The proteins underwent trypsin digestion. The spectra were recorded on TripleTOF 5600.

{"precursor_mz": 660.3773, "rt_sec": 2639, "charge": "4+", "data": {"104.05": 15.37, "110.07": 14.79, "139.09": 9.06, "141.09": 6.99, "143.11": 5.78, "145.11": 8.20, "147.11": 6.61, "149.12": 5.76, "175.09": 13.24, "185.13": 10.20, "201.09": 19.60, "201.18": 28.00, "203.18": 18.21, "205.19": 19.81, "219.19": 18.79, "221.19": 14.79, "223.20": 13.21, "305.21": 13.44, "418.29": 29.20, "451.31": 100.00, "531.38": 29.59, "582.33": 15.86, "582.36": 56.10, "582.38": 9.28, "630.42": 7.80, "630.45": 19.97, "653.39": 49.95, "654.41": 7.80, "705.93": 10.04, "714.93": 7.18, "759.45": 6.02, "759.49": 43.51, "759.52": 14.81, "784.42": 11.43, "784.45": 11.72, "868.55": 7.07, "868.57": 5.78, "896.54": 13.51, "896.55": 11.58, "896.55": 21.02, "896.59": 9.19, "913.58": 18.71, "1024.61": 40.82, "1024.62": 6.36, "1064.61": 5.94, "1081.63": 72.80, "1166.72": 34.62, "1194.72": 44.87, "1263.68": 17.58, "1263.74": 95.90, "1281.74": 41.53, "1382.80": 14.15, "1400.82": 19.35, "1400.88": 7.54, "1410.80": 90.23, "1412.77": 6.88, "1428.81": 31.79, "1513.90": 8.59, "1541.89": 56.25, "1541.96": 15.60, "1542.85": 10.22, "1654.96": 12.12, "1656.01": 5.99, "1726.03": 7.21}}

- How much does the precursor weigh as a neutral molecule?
  Subtract 1.00728 from the m/z and multiply the result by 4: 2637.480 Da.

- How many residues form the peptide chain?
  Residue count: 18.

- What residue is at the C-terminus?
  K, that is, lysine.

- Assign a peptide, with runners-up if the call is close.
  [+304.2054]-LLVEHQGISFLLAEMAMK[+304.2054]
Reliability: 0.99
Alternatives: none in contention

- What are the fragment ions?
  104.05 is immonium M, 110.07 is immonium H, 185.13 is int LA, 201.09 is int AE, 305.21 is intact tag, 418.29 is b1, 451.31 is y1, 531.38 is b2, 582.36 is y2, 630.45 is b3, 653.39 is y3, 759.49 is b4, 868.55 is a5, 896.55 is b5, 1024.61 is b6, 1064.61 is b7-17, 1081.63 is b7, 1166.72 is a8, 1194.72 is b8, 1263.74 is b9-18, 1281.74 is b9, 1400.82 is a10, 1410.80 is b10-18, 1428.81 is b10, 1513.90 is a11, 1541.89 is b11, 1654.96 is b12, 1726.03 is b13

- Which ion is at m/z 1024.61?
  At m/z 1024.61: b6, corresponding to the first 6 residues (LLVEHQ), charge 1+.